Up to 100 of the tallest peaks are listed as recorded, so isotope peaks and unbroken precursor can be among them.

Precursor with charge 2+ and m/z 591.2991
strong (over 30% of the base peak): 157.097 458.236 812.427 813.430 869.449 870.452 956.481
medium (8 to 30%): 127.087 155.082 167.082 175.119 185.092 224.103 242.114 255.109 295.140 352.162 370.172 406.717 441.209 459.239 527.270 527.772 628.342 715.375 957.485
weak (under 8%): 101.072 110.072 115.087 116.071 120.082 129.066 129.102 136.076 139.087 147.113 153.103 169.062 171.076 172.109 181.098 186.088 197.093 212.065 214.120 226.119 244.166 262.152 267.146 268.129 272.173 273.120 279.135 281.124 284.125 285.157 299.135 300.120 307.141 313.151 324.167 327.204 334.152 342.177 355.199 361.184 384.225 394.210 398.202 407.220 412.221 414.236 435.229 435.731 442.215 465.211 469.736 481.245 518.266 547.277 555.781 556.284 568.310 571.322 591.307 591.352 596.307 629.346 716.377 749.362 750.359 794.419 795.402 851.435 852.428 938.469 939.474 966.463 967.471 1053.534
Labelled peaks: 175.119 y1, 361.184 y3, 458.236 y4, 571.322 y5, 628.342 y6, 715.375 y7, 812.427 y8, 406.717 y8(2+), 869.449 y9, 435.229 y9(2+), 956.481 y10, 1053.534 y11, 527.270 y11(2+), 555.781 y12(2+), 129.066 b2, 226.119 b3, 313.151 b4, 370.172 b5, 441.209 y4-NH3, 794.419 y8-H2O, 795.402 y8-NH3, 398.202 y8-NH3(2+), 851.435 y9-H2O, 852.428 y9-NH3, 938.469 y10-H2O, 469.736 y10-H2O(2+), 518.266 y11-H2O(2+), 295.140 b4-H2O, 352.162 b5-H2O, 101.072 a2, 285.157 a4, 342.177 a5, 127.087 GP-CO internal, 155.082 GP internal, 157.097 PS-CO internal, 167.082 PS-H2O internal, 185.092 PS internal, 224.103 GPS-H2O internal, 242.114 GPS internal, 284.125 PGE internal, 299.135 GPSG internal, 355.199 PSGL internal, 407.220 y8(2+) M+1, 435.731 y9(2+) M+1, 442.215 y4-NH3 M+1, 459.239 y4 M+1, 527.772 y11(2+) M+1, 556.284 y12(2+) M+1, 629.346 y6 M+1, 716.377 y7 M+1, 813.430 y8 M+1, 870.452 y9 M+1, 939.474 y10-H2O M+1, 957.485 y10 M+1
Best hit: AGPSGPSGLPGER 99%
Modified residues: none | Calculated monoisotopic mass: 1180.5836 Da | Mass error: -0.0 ppm | Explained intensity: 83% | Source protein: Collagen alpha-2(I) chain (COL1A2, P08123) | Protein positions: 633-645 | Organism: Homo sapiens | Specificity: one end was not made by the enzyme | Order not fixed by the main ion series: G11-E12

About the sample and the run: The specimen is from Homo sapiens. Label-free quantitative proteomics of microvessels isolated from human brain samples to measure drug-metabolizing enzymes, transporters and other proteins for use in physiologically based pharmacokinetic models. The samples are individual donor brains. Sample conditions: material: brain microvessels; extract: tryptic peptides (FASP). The proteins had been digested by trypsin. Instrument and fragmentation method: Q Exactive HF, HCD.